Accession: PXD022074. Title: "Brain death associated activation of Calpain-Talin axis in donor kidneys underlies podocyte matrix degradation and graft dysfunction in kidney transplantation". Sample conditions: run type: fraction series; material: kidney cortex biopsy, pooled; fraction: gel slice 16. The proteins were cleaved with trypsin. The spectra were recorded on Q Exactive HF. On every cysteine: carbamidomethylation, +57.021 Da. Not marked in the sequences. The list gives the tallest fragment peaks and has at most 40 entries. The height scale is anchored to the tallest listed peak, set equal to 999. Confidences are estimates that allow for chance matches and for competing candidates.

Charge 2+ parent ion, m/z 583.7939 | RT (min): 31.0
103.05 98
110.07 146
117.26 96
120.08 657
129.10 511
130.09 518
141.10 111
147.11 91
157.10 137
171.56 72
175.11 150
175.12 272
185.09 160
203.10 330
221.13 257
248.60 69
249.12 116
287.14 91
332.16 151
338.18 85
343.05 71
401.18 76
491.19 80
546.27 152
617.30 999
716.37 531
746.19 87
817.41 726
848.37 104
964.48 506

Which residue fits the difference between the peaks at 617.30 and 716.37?
The distance between the peaks is 99.07, which fits the residue mass of valine (V), 99.07.

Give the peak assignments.
y1 175.12
y4 546.27
y5 617.30
y6 716.37
y7 817.41
y8 964.48
b2 203.10
y2-NH3 287.14
y3-NH3 401.18
b2-H2O 185.09
b3-H2O 332.16
a2 175.11
internal TF-CO 221.13
internal TF 249.12
F immonium 120.08

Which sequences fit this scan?
TTFTVAQNER, probability 99%

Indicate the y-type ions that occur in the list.
y1, y4, y5, y6, y7 and y8.

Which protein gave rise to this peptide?
Sulfotransferase 1A1 (SULT1A1, P50225), residues 266 to 275; number of other genes with the same peptide: 2.

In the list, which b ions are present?
b2.

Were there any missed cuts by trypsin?
Count: 0.